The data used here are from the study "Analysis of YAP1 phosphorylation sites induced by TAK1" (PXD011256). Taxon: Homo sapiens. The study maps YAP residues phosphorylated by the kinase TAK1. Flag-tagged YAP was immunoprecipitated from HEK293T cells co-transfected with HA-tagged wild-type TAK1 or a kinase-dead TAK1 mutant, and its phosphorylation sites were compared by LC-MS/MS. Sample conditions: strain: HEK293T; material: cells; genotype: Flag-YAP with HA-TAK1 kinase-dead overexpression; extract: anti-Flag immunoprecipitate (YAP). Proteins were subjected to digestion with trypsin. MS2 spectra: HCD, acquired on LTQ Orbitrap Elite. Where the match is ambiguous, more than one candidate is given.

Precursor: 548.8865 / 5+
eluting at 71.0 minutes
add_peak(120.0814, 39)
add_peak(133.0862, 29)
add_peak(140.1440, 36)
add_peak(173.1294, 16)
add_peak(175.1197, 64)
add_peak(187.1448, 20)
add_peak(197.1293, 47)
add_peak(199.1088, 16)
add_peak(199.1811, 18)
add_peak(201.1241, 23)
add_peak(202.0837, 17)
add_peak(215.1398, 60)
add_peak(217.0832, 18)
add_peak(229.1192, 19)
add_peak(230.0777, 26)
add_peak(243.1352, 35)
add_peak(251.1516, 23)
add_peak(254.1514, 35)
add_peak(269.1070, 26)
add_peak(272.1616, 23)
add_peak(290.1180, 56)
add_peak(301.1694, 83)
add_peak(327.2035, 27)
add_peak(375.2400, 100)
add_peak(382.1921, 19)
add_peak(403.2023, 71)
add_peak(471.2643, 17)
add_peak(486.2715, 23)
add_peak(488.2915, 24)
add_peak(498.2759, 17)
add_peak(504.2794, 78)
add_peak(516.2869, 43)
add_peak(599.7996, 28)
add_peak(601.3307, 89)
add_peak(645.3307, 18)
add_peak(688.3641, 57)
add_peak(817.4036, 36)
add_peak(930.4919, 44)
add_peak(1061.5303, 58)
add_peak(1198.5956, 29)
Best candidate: ITGMLLEIDNSELLHMLESPESLR
ID confidence: 0.99
Competing matches: none found
Modified residues: none; Formula: C118H198N30O40S2; Calculated monoisotopic mass: 2739.3823 Da; Backbone bonds with an ion: 13 of 23; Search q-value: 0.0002
What each peak is: int. SL-CO at 173.1294, y1 at 175.1197, a2 at 187.1448, b2-H2O at 197.1293, int. SL at 201.1241, int. NS at 202.0837, b2 at 215.1398, int. SE at 217.0832, int. ID at 229.1192, int. DN at 230.0777, int. LE at 243.1352, int. LH at 251.1516, b3-H2O at 254.1514, int. HM at 269.1070, b3 at 272.1616, int. TGM at 290.1180, y5²⁺ at 301.1694, y3 at 375.2400, int. LHM at 382.1921, b4 at 403.2023, y4-H2O at 486.2715, a5 at 488.2915, b5-H2O at 498.2759, y4 at 504.2794, b5 at 516.2869, y10²⁺ at 599.7996, y5 at 601.3307, y6 at 688.3641, y7 at 817.4036, y8 at 930.4919, y9 at 1061.5303, y10 at 1198.5956